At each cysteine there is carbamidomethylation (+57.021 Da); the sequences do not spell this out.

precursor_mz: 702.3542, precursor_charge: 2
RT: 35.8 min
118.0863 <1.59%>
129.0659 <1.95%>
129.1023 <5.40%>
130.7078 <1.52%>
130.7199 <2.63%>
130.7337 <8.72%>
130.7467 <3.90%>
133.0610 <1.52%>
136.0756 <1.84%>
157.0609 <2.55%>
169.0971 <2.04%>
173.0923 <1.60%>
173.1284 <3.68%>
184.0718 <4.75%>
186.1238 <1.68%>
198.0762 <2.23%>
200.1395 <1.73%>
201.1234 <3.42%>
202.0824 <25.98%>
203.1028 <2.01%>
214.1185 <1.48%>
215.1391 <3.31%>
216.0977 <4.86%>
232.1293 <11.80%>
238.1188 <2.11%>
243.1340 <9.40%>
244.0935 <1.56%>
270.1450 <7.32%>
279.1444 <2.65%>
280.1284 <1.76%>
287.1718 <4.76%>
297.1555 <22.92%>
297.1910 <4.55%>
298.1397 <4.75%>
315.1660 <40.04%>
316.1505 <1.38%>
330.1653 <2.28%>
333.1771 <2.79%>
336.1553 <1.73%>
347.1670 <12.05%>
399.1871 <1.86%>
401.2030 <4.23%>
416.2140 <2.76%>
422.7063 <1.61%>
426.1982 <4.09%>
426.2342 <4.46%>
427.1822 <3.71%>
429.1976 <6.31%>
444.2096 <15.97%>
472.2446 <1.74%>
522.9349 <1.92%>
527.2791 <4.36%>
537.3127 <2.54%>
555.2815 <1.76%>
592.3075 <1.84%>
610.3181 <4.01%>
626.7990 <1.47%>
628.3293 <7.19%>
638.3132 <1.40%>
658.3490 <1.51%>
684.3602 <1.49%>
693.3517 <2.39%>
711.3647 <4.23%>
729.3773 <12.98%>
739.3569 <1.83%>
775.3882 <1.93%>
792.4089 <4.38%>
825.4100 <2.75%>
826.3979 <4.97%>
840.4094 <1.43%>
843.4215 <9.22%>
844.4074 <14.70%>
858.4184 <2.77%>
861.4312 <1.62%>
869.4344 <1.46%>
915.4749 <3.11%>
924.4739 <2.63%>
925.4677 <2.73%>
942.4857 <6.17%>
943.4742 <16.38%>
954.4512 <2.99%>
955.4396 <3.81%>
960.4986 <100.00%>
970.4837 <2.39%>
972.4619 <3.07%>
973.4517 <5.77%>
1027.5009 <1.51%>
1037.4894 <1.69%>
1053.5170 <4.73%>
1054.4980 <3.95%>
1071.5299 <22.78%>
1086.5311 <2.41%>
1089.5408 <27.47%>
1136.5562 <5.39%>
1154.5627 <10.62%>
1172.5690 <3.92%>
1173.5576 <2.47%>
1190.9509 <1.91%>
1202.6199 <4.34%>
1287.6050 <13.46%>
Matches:
#1 NSIEPAKETTTNV (99%)
Modified residues: none | Chemical formula: C58H98N16O24 | Precursor mass error: -0.1 ppm | Share of listed intensity explained: 67% | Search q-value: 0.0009 | Observed mass: 1402.694 Da | Stretches of unproven order: N1-S2, P5-A6, K7-E8
Labelled peaks: 960.50 y9, 315.17 b3, 1089.54 y10, 202.08 b2, 297.16 b3-H2O, 1071.53 b10, 943.47 y9-NH3, 444.21 b4, 232.13 y2, 1154.56 b11-H2O, 243.13 int IE, 628.33 int PAKETT, 942.49 y9-H2O, 216.10 int TN, 287.17 a3, 184.07 b2-H2O, 298.14 b3-NH3, 1053.52 b10-H2O, 297.19 int PAK, 426.23 int EPAK, 792.41 y7, 527.28 int PAKET, 1202.62 y11, 426.20 b4-H2O, 1054.50 b10-NH3, 1172.57 b11, 427.18 b4-NH3, 173.13 int SI-CO, 201.12 int SI, 215.14 int IE-CO, 333.18 y3, 416.21 y4-H2O, 693.35 precursor-H2O 2+, 970.48 b9, 330.17 int SIE, 169.10 int PA, 203.10 int TT, 775.39 y7-NH3, 472.24 y9-NH3 2+, 200.14 int AK, 118.09 y1, 214.12 y2-H2O, 869.43 b8, 316.15 y3-NH3

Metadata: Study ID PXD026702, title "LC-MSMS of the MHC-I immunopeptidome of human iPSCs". Sample organism: Homo sapiens. The workflow contained no protease digestion step. Spectrometer: Q Exactive HF.